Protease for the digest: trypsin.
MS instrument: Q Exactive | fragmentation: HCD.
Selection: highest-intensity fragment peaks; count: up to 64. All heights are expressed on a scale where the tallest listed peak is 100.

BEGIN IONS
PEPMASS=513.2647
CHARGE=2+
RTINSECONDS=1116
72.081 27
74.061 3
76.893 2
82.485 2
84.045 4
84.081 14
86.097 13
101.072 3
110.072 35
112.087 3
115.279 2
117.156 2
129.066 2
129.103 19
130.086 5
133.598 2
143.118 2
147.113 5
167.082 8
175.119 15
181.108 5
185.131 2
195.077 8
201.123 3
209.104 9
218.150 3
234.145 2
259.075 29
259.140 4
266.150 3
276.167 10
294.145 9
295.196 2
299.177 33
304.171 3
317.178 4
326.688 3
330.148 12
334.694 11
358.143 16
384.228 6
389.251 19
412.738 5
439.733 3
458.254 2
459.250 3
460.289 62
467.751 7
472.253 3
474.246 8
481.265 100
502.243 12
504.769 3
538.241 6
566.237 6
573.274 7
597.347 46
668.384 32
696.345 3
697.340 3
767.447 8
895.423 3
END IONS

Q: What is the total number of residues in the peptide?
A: It contains 9 residues.

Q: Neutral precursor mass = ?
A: Taking the proton mass 1.00728 off the m/z and then multiplying by 2 gives 1024.515 Da.

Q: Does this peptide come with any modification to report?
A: Yes: cyclisation to pyroglutamate on the N-terminus and oxidation on M2.

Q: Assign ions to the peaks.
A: 481.265: precursor-CH4SO(2+) | 460.289: y4 | 597.347: y5 | 110.072: imm. H | 299.177: y5(2+) | 668.384: y6 | 259.075: b2 | 72.081: imm. V | 389.251: y3 | 358.143: b3 | 175.119: y1 | 86.097: imm. L/I | 502.243: b5-CH4SO | 330.148: a3 | 334.694: y6(2+) | 276.167: y2 | 209.104: AH internal | 294.145: b3-CH4SO | 195.077: b2-CH4SO | 767.447: y7 | 573.274: b6-CH4SO | 566.237: b5 | 384.228: y7(2+) | 538.241: a5 | 181.108: AH-CO internal | 84.045: a1 | 259.140: y2-NH3 | 74.061: imm. T | 112.087: imm. R-NH3 | 101.072: imm. Q

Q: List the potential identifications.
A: [Gln->pyro-Glu]-QM[Oxidation]VAHALTR, probability 0.99

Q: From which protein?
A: Acyl-CoA dehydrogenase, C-terminal domain protein (ANACAC_01346, B0MCQ4, Anaerostipes caccae), residues 295 to 303.

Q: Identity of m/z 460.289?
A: The peak at m/z 460.289 belongs to y4, i.e. the last 4 residues (ALTR), charge 1+.

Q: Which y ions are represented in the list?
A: y1, y2, y3, y4, y5, y6 and y7.